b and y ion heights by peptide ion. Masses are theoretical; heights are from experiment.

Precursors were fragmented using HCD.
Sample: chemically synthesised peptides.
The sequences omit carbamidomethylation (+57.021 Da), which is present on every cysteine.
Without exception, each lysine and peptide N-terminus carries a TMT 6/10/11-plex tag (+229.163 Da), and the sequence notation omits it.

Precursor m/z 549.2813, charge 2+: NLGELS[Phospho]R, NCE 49
175.119 78 y1
344.213 100 b1
457.297 37 b2
514.319 59 b3
643.361 33 b4
756.445 3 b5

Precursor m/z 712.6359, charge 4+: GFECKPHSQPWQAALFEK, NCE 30
287.192 4 b1
376.276 47 y1
438.906 8 b7+++
467.917 7 b8+++
505.318 55 y2
510.603 42 b9+++
540.799 30 b5++
542.954 18 b10+++
604.980 24 b11+++
647.666 63 b12+++
652.387 100 y3
657.855 23 b7++
671.345 49 b13+++
695.024 32 b14+++
701.371 22 b8++
765.400 66 b9++
813.927 9 b10++
836.508 28 y5
906.966 21 b11++
907.545 31 y6
970.996 10 b12++
1006.514 8 b13++
1035.604 14 y7
1042.033 12 b14++
1318.736 4 y9

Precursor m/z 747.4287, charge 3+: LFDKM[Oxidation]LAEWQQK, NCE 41
343.254 43 b1
376.276 60 y1
481.807 24 b4++
490.323 21 b2
504.334 55 y2
555.325 6 b5++
605.350 100 b3
611.867 5 b6++
632.393 43 y3
647.386 5 b7++
711.907 9 b8++
818.472 48 y4
947.515 27 y5
962.608 7 b4
1018.552 27 y6
1131.636 12 y7

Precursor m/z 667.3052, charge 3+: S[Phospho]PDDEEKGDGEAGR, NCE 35
175.119 35 y1
232.140 4 y2
303.178 42 y3
397.169 68 b1
489.242 91 y5
509.778 27 y8++
574.299 23 y9++
609.248 16 b3
638.820 72 y10++
661.290 53 y7
670.313 4 b7++
696.334 60 y11++
724.275 17 b4
753.847 6 y12++
756.337 25 b9++
784.848 5 b10++
802.373 100 y13++
849.369 11 b11++
913.398 6 b13++

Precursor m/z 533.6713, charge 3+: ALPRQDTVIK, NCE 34
301.207 9 b1
334.226 20 b4++
376.276 28 y1
398.256 3 b5++
414.291 25 b2
455.769 100 b6++
489.360 33 y2
506.293 6 b7++
555.827 6 b8++
588.428 10 y3
593.361 5 y8++
612.369 5 b9++
649.903 3 y9++
689.476 22 y4
804.503 3 y5
932.561 2 y6

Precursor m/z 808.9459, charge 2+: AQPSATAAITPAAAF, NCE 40
166.086 18 y1
237.123 9 y2
301.207 26 b1
429.266 69 b2
476.250 12 y5
613.351 15 b4
684.388 28 b5
785.435 31 b6
856.473 59 b7
927.510 100 b8
1040.594 32 b9
1141.641 10 b10

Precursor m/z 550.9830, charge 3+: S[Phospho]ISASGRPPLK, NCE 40
293.710 25 y3++
342.236 54 y4++
376.276 56 y1
397.169 16 b1
420.287 2 y5++
448.798 3 y6++
484.742 17 b7++
489.360 18 y2
492.314 7 y7++
527.832 11 y8++
571.348 28 y9++
586.413 59 y3
627.890 23 y10++
683.465 100 y4
1054.657 2 y8
1141.689 2 y9

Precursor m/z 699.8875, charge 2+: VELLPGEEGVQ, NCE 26
147.076 35 y1
246.145 5 y2
329.239 1 b1
432.209 2 y4
458.281 2 b2
571.365 10 b3
684.449 100 b4
715.326 19 y7
781.502 1 b5
838.524 4 b6
967.566 16 b7
1096.609 16 b8
1153.630 48 b9
1252.699 43 b10

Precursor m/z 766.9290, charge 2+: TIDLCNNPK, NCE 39
331.218 40 b1
376.276 19 y1
444.302 18 b2
473.328 100 y2
559.329 85 b3
587.371 12 y3
672.413 16 b4
701.414 9 y4
832.444 10 b5
861.445 11 y5
946.487 14 b6
974.529 12 y6
1060.529 18 b7
1089.556 7 y7
1157.582 1 b8
1202.640 4 y8

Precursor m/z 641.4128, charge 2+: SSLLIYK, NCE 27
317.202 44 b1
376.276 59 y1
404.234 32 b2
517.318 59 b3
539.339 100 y2
630.402 49 b4
652.423 42 y3
743.486 39 b5
765.507 26 y4
878.591 8 y5
906.550 13 b6
965.623 11 y6